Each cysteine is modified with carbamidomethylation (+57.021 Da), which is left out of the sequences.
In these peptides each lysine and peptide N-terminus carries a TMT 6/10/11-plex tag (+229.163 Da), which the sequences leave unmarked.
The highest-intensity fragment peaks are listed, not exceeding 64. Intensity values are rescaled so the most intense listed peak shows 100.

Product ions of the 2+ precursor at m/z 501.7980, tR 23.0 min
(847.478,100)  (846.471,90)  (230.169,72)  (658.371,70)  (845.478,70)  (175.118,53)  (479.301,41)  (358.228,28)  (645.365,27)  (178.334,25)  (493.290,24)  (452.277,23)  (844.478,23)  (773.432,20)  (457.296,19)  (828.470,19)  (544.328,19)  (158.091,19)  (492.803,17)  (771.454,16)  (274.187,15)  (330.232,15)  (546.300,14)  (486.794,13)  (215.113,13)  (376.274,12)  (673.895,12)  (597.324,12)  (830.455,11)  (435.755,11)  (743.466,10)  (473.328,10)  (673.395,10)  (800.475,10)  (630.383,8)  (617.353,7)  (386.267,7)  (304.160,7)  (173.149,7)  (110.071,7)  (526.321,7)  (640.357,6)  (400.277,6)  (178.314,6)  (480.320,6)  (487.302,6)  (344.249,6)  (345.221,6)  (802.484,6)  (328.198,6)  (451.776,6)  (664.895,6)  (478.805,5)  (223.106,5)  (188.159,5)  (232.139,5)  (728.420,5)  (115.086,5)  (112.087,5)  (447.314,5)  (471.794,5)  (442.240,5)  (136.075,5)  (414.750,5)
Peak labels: 175.118 -> y1 | 232.139 -> y2 | 345.221 -> y3 | 546.300 -> y5 | 645.365 -> y6 | 358.228 -> b1 | 457.296 -> b2 | 544.328 -> b3 | 658.371 -> b4 | 771.454 -> b5 | 828.470 -> b6 | 158.091 -> y1-NH3 | 215.113 -> y2-NH3 | 328.198 -> y3-NH3 | 442.240 -> y4-NH3 | 526.321 -> b3-H2O | 640.357 -> b4-H2O | 330.232 -> a1 | 800.475 -> a6 | 112.087 -> Imm-R-NH3 | 230.169 -> cleaved tag
Interpretation: QVSNIGR - 99%
Elemental formula: C39[13C]4H76N13[15N]O13
Calculated monoisotopic mass: 1001.5821 Da
Precursor mass error: -0.6 ppm
Matched intensity: 39%
Bond coverage: 6 of 6
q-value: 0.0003
Species: Homo sapiens
Observed mass: 1001.581 Da
Order taken from the database: none

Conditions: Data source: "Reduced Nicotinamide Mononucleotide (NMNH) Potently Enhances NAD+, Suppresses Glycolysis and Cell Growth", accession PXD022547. organism=Homo sapiens. The sample: material: cultured cells. Digestion enzyme: trypsin. Precursors were fragmented using HCD; instrument: Orbitrap Fusion Lumos.